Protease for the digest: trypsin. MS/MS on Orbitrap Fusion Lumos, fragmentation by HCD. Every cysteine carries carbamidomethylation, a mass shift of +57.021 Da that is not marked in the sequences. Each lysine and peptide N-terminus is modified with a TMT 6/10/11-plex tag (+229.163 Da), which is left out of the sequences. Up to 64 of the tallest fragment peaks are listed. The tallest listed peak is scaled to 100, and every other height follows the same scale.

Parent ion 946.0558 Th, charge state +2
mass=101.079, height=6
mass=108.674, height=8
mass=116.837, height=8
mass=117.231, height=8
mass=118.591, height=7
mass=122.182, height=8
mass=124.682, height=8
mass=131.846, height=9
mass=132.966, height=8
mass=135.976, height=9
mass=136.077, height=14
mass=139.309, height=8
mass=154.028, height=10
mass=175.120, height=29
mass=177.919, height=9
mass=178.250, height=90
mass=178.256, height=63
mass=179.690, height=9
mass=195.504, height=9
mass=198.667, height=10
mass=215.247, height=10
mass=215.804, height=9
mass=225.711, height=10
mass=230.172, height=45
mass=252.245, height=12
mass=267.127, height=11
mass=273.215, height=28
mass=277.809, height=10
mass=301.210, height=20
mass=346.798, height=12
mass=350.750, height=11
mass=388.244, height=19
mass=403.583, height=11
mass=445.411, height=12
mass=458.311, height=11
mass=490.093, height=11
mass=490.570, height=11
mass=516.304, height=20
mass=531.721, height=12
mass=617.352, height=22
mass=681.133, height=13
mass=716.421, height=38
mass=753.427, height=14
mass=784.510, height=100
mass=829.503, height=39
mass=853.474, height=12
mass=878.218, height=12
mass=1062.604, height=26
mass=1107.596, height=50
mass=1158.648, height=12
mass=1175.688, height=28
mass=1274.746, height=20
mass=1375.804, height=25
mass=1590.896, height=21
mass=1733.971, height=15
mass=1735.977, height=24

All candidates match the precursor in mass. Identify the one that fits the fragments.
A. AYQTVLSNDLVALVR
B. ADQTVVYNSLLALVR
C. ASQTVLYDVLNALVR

ASQTVLYDVLNALVR, candidate C. Match counts for b and y ions: 4 for A, 4 for B and 15 for C.

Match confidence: 99%
Matched peaks: 136.077: imm. Y | 175.120: y1 | 230.172: whole tag | 273.215: a1 | 301.210: b1 | 388.244: b2 | 458.311: y4 | 516.304: b3 | 617.352: b4 | 716.421: b5 | 784.510: y7 | 829.503: b6 | 1062.604: y9 | 1107.596: b8 | 1175.688: y10 | 1274.746: y11 | 1375.804: y12 | 1590.896: y14